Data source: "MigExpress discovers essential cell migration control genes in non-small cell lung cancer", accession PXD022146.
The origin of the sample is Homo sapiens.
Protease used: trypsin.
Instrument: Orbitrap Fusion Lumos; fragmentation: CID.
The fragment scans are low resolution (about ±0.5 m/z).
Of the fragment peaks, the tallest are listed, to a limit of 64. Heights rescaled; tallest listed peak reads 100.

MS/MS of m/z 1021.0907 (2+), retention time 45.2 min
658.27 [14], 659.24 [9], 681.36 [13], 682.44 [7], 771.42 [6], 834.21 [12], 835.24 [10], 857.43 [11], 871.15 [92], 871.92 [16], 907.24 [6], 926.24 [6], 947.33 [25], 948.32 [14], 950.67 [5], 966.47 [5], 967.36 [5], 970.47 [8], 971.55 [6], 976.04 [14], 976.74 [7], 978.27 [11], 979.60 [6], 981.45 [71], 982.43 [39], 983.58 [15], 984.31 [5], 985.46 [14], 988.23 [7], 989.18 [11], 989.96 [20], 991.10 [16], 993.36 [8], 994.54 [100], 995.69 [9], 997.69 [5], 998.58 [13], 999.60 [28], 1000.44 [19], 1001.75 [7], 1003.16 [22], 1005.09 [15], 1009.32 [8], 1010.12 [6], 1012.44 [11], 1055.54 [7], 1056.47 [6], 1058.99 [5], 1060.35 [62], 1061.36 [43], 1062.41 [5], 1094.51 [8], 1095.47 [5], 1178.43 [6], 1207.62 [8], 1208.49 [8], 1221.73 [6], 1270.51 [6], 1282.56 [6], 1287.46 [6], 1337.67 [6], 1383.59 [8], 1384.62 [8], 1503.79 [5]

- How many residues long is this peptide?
  Residues: 14.

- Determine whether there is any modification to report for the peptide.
  Yes, it carries a TMT 6/10/11-plex tag on the N-terminus, carbamidomethylation on C3 and a TMT 6/10/11-plex tag on K11.

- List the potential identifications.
  (+229.16)-DVC(+57.02)TELLPLIK(+229.16)PQG
Probability correct: 95%

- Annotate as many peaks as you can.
  658.27  y4
771.42  y5
981.45  y7
1094.51  y8
1207.62  y9
834.21  b5
947.33  b6
1060.35  b7
1270.51  b9
1383.59  b10
871.15  b11++
948.32  b6 iso1
982.43  y7 iso1
1061.36  b7 iso1
1095.47  y8 iso1
1208.49  y9 iso1
1384.62  b10 iso1